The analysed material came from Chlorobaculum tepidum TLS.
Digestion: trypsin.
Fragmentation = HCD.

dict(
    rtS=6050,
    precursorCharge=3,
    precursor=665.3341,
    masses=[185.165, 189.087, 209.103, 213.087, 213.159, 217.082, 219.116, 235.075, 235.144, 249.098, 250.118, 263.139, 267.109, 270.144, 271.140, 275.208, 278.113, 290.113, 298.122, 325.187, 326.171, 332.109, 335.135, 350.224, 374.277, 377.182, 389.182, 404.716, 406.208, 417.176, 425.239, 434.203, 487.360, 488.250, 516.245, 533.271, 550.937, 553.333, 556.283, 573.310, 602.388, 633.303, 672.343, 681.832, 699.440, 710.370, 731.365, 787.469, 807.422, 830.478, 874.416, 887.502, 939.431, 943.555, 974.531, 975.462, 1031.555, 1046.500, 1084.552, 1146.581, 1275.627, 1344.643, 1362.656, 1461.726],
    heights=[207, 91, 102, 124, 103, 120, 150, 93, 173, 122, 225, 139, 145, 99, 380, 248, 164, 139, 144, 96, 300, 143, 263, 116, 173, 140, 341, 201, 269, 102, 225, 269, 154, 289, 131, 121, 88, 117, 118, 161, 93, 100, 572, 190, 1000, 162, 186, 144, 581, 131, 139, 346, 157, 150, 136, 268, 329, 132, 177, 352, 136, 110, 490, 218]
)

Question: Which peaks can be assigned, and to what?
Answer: {"internal-IV-CO": 185.17, "internal-SE-CO": 189.09, "internal-PD": 213.09, "internal-IV": 213.16, "internal-SE": 217.08, "internal-YV-CO": 235.14, "internal-NY-CO": 250.12, "internal-YV": 263.14, "b3": 271.14, "y2": 275.21, "internal-NY": 278.11, "internal-PDI": 326.17, "internal-SED": 332.11, "internal-GNY": 335.14, "y6 2+": 350.22, "y3": 374.28, "internal-NYV": 377.18, "a4": 406.21, "b4-NH3": 417.18, "internal-PDIV": 425.24, "b4": 434.20, "y4": 487.36, "b5-NH3": 516.25, "b5": 533.27, "internal-PDIVK": 553.33, "y5": 602.39, "y13 2+": 681.83, "y6": 699.44, "y14 2+": 731.37, "y7": 830.48, "y8": 887.50, "y9": 974.53, "y10": 1031.56, "y11": 1146.58, "y12": 1275.63, "y13-H2O": 1344.64, "y13": 1362.66, "y14": 1461.73}

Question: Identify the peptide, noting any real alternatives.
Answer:
1. VGNYVVSEDGSGMPDIVKK (confidence 99%)

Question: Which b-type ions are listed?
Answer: b3, b4 and b5.